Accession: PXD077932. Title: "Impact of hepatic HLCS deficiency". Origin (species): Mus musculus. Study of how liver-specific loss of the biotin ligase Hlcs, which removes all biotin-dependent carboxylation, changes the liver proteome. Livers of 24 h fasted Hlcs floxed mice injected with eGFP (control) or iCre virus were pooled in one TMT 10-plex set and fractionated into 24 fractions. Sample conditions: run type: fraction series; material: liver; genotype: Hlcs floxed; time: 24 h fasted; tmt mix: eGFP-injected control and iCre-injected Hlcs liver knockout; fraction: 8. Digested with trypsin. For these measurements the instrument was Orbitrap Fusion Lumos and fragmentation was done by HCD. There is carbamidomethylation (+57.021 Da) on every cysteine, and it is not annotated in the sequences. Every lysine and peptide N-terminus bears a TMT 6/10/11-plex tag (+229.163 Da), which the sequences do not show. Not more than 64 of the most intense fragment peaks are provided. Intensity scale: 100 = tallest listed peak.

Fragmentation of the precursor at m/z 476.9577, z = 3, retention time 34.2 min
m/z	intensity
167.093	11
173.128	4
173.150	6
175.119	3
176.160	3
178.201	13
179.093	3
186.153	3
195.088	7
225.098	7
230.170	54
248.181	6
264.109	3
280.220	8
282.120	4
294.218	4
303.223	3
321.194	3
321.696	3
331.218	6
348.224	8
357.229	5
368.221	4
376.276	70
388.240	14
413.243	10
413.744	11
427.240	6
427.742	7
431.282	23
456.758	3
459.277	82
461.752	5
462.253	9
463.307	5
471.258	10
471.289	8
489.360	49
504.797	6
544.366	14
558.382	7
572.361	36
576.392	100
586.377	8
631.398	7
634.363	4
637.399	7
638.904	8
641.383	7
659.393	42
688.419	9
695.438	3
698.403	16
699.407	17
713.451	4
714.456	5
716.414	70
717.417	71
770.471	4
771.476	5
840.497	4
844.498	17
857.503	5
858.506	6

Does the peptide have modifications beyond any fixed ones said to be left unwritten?
Negative.

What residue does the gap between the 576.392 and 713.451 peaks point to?
Measured gap 137.059 versus residue mass 137.059: a match to histidine (H).

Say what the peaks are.
y1 +K at 376.276; y2 +L at 489.360; y3 +S at 576.392; y4 +H at 713.451; y4^2 at 357.229; y5 +G at 770.471; y6 +S at 857.503; b1 +T at 331.218; b2 +G at 388.240; b3 +A at 459.277; b4 +I at 572.361; b5 +S at 659.393; b6 +G at 716.414; b7^2 +H at 427.240; y3-H2O at 558.382; y4-H2O at 695.438; y4-H2O^2 at 348.224; b5-H2O at 641.383; b6-H2O at 698.403; b8-H2O^2 at 461.752; a1 at 303.223; a3 at 431.282; a4 at 544.366; a5 at 631.398; a6 at 688.419; int(GH-CO) at 167.093; int(GH) at 195.088; int(HS) at 225.098; int(SGH-H2O) at 264.109; int(SGH) at 282.120; tag ion at 230.170

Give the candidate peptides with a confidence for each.
- TGAISGHSLK | confident, 99%

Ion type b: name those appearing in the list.
b1, b2, b3, b4, b5, b6 and b7.

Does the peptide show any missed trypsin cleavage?
None present.

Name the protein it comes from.
Plasma kallikrein (Klkb1, P26262), residues 93 to 102.

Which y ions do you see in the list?
y1, y2, y3, y4, y5 and y6.